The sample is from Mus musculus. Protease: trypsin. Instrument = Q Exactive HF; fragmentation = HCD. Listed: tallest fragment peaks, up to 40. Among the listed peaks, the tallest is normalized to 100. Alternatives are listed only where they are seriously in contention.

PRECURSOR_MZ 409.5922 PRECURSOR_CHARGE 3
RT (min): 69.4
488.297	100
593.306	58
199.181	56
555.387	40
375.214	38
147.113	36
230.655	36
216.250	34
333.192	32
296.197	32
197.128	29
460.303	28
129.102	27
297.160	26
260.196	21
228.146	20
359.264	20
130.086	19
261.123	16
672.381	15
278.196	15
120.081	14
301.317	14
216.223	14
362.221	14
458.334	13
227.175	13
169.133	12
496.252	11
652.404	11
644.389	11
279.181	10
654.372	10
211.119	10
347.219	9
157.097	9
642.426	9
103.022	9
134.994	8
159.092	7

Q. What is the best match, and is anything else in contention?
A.
1) ARFLPSPVVIK: near certain

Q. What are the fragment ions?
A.
147.113	y1
260.196	y2
359.264	y3
458.334	y4
555.387	y5
278.196	y5(2+)
228.146	b2
375.214	b3
488.297	b4
672.381	b6
129.102	y1-H2O
130.086	y1-NH3
211.119	b2-NH3
654.372	b6-H2O
347.219	a3
460.303	a4
644.389	a6
169.133	int(PV-CO)
197.128	int(PV)
296.197	int(PVV)
120.081	imm(F)